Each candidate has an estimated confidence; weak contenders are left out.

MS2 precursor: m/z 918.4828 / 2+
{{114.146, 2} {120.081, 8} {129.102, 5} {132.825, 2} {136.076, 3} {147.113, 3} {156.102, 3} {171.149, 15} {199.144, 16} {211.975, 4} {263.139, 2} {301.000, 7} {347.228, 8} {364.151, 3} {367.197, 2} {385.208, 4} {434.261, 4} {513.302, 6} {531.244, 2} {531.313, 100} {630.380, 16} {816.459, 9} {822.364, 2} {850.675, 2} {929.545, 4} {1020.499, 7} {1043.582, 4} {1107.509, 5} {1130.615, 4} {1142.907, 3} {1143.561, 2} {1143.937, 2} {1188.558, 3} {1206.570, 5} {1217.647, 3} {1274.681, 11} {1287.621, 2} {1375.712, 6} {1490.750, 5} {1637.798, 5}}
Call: VVFDTGSSNLWVPSK[Lactyl]K (confidence 90%)
Calculated mass: 1834.9465 Da
Error: +2.5 ppm
Share of listed intensity explained: 86%
Cleavages seen: 14 of 15
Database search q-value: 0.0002
Neutral mass: 1834.951 Da
Ion assignments: [(120.08, "immonium F"), (129.10, "y1-H2O"), (147.11, "y1"), (171.15, "a2"), (199.14, "b2"), (347.23, "y2"), (364.15, "internal FDT"), (367.20, "internal PSK[Lactyl]-H2O"), (385.21, "internal PSK[Lactyl]"), (434.26, "y3"), (513.30, "y4-H2O"), (531.31, "y4"), (630.38, "y5"), (816.46, "y6"), (929.55, "y7"), (1020.50, "b10"), (1043.58, "y8"), (1130.62, "y9"), (1188.56, "b11-H2O"), (1206.57, "b11"), (1217.65, "y10"), (1274.68, "y11"), (1287.62, "b12-H2O"), (1375.71, "y12"), (1490.75, "y13"), (1637.80, "y14")]

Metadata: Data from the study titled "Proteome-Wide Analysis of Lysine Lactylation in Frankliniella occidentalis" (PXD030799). The origin of the sample is Frankliniella sp. BIOUG14947-G11. The sample: material: whole insect; extract: anti-lactyllysine immunoaffinity enrichment. The digestion used trypsin. Acquired on Q Exactive HF with HCD.